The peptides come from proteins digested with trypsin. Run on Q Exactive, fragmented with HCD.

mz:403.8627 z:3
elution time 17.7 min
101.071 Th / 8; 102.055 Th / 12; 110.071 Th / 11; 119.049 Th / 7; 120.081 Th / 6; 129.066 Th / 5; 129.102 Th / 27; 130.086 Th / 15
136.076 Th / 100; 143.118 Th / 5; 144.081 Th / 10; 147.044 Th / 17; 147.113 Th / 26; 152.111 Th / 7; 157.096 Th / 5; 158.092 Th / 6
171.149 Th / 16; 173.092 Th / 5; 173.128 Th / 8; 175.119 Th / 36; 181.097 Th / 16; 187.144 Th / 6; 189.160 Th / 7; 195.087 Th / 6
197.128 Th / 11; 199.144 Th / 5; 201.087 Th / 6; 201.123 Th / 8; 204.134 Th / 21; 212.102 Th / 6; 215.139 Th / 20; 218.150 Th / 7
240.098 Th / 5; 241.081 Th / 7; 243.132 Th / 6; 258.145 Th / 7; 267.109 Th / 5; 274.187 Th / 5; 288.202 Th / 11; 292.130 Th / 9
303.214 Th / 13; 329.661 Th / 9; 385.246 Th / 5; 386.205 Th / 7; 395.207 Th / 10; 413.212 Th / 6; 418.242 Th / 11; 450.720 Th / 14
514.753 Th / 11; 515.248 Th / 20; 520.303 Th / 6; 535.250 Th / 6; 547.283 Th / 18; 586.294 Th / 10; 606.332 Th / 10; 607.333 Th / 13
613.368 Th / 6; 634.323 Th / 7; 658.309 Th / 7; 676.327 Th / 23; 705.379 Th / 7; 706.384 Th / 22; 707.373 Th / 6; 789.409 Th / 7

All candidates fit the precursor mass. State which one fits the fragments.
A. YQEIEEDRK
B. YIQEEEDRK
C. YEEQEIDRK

A, YQEIEEDRK.

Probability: 0.99
Identified fragments: 101.071 is imm Q | 102.055 is imm E | 129.102 is y1-H2O+ | 130.086 is y1-NH3+ | 136.076 is imm Y | 147.113 is y1+ | 152.111 is y2++ | 215.139 is int(EI-CO) | 243.132 is int(EI) | 292.130 is b2+ | 303.214 is y2+ | 329.661 is y5-H2O++ | 386.205 is y6-H2O++ | 395.207 is y6++ | 418.242 is y3+ | 450.720 is y7-H2O++ | 514.753 is y8-H2O++ | 515.248 is y8-NH3++ | 547.283 is y4+ | 658.309 is y5-H2O+ | 676.327 is y5+ | 789.409 is y6+